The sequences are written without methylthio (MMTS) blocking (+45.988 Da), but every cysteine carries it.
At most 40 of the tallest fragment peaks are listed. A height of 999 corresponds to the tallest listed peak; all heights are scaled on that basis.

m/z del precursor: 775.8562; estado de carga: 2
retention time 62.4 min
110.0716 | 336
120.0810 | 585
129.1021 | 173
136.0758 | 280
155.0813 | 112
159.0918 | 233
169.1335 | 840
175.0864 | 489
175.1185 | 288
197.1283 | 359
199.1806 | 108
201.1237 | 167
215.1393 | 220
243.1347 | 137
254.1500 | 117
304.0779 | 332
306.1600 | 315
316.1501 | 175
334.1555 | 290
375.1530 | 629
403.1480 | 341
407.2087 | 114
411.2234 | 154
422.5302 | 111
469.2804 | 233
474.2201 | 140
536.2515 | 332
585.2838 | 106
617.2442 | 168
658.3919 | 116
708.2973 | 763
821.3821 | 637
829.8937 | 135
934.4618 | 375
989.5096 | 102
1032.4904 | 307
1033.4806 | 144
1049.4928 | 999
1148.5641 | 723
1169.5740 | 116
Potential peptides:
- CGPVVDILGDEMTR (very high)
PTMs: only the fixed ones | Molecular formula: C63H107N17O22S3 | Mass error: +2.6 ppm | Cleavages seen: 9 of 13
Peaks accounted for:
mz,ion
155.0813,internal-GP
169.1335,internal-PV-CO
175.1185,y1
197.1283,internal-PV
254.1500,internal-GPV
304.0779,b3
375.1530,a4
403.1480,b4
407.2087,y3
411.2234,internal-PVVD
536.2515,y4
617.2442,b6
708.2973,y6
821.3821,y7
934.4618,y8
1049.4928,y9
1148.5641,y10

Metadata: This one is from Diaphorina citri. Proteolytic enzyme: trypsin. Acquisition was done on Q Exactive.